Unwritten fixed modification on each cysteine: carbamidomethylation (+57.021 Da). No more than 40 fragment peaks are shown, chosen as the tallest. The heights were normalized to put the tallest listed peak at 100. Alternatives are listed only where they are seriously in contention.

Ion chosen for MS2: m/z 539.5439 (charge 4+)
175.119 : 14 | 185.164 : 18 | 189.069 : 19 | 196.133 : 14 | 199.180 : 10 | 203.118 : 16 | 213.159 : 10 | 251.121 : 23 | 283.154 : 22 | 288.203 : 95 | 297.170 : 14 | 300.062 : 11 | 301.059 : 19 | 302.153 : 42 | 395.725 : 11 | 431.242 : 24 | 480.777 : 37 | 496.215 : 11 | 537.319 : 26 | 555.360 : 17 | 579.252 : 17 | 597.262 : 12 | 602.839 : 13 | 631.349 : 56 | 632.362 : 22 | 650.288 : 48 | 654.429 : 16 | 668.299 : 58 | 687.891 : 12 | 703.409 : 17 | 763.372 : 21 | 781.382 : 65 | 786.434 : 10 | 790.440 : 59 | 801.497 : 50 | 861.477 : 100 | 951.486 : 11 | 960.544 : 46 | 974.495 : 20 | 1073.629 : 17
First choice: ETHQTALIGMLVASATKDLR
Probability: 0.99
Modified residues: none
Formula: C92H159N27O30S
Share of listed intensity explained: 77%
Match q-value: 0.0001
Protein: Transcription-associated protein 1 (Nipped-A, Q8I8U7)
Residues: 981-1000
Order not shown by the fragments: E1-Q4, A15-D18
Peak assignments: y1 = 175.119 | internal LV-CO = 185.164 | internal GM = 189.069 | internal LV = 213.159 | y2 = 288.203 | internal IGM = 302.153 | y7++ = 395.725 | y8++ = 431.242 | y9++ = 480.777 | b4 = 496.215 | y10++ = 537.319 | b5-H2O = 579.252 | b5 = 597.262 | y11++ = 602.839 | y12++ = 631.349 | b6-H2O = 650.288 | b6 = 668.299 | y13++ = 687.891 | y6 = 703.409 | b7-H2O = 763.372 | b7 = 781.382 | y7 = 790.440 | y8 = 861.477 | b9 = 951.486 | y9 = 960.544 | y10 = 1073.629

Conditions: organism=Drosophila melanogaster. Sample details: material: ovary; genotype: transgenic Zucchini-TurboID; treatment: bait: Zucchini-TurboID; extract: streptavidin-enriched biotinylated peptides. Protein cleavage by trypsin. Fragmentation was carried out by HCD, with Orbitrap Eclipse as the instrument.